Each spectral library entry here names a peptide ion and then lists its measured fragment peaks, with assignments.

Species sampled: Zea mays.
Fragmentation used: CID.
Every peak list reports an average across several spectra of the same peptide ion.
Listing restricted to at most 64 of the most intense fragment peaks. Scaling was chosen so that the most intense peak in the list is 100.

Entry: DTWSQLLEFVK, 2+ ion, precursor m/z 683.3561
256.083	12	?
328.124	6	?
351.873	8	?
384.164	7	?
385.151	12	?
390.193	6	int. LEF
393.243	29	y3
403.157	8	b3
405.178	7	?
413.197	6	?
446.152	7	?
450.241	7	?
456.202	6	?
479.159	9	?
489.188	7	?
510.227	7	?
512.321	7	?
522.250	10	?
522.285	34	y4
523.281	8	y4 isotope
534.266	7	?
556.299	7	?
557.293	7	?
558.799	6	?
566.793	25	y9-NH3++
567.297	30	y9-NH3++ isotope
575.312	16	y9++
575.806	9	y9++ isotope
576.821	7	?
584.321	6	?
585.302	10	?
587.368	8	?
603.346	9	?
603.797	8	?
633.762	6	?
635.367	42	y5
636.380	9	y5 isotope
652.860	8	?
657.314	9	?
660.347	8	?
664.302	7	?
670.461	8	?
674.346	21	parent-H2O++
690.366	8	?
692.432	7	?
696.297	8	?
703.322	7	a6
713.382	7	?
715.394	11	?
718.370	19	?
731.324	14	b6
732.328	14	?
748.460	30	?
749.449	43	?
817.435	9	?
859.490	10	y7-NH3
876.505	29	y7
878.453	7	?
947.512	8	?
955.432	8	b8-H2O
963.538	100	y8
1149.614	20	y9
1150.609	24	y9 isotope
1163.581	7	?
Estimated confidence: secure, 99%

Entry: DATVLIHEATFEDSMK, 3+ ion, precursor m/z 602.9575
201.120	45	?
215.100	37	?
278.654	38	?
288.114	27	b3
345.664	37	?
352.127	31	?
361.145	32	?
366.701	41	b7-H2O++
370.171	32	?
404.225	35	?
431.174	36	?
498.323	27	?
518.253	55	?
519.264	36	?
528.273	28	?
544.249	27	?
558.608	49	?
580.292	32	?
584.202	36	?
585.274	27	?
597.285	40	parent-NH3+++
597.948	26	?
598.256	69	?
599.249	43	?
609.240	53	y5
642.321	35	?
654.295	30	y11++
654.800	34	y11++ isotope
655.802	36	?
683.954	38	?
686.345	29	?
687.280	40	?
702.848	28	?
707.331	27	?
710.830	30	y12++
721.381	52	?
727.882	29	?
735.787	26	?
751.356	28	y13-H2O++
756.322	44	y6
758.312	30	?
760.377	28	y13++
760.866	59	?
774.441	31	?
775.456	26	?
790.385	27	?
793.440	46	?
801.883	31	y14-H2O++
810.900	66	y14++
811.891	100	?
830.826	27	?
840.360	38	y7-NH3
842.403	36	?
846.910	34	?
858.365	31	?
869.948	46	?
893.332	27	?
894.417	27	?
936.453	26	?
977.506	39	?
1000.467	28	?
1013.554	28	?
1057.436	63	y9
1194.486	65	y10
Estimated confidence: secure, 99%

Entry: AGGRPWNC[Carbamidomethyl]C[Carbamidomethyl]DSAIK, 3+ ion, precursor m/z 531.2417
342.182	10	b4
404.689	14	?
418.259	25	y4
450.190	10	b8++
525.555	19	parent-NH3+++
533.286	21	y5
587.727	11	b10++
597.320	9	a6
610.295	17	?
611.294	18	?
625.311	32	b6
626.754	8	?
642.332	8	?
693.316	54	y6
695.314	24	?
703.298	8	?
723.313	12	?
723.808	15	y12-NH3++
732.323	33	y12++
732.821	49	y12++ isotope
739.349	30	b7
752.317	40	y13-NH3++
753.821	6	?
760.830	100	y13++
853.344	42	y7
967.388	9	y8
1250.513	7	y10
Estimated confidence: secure, 99%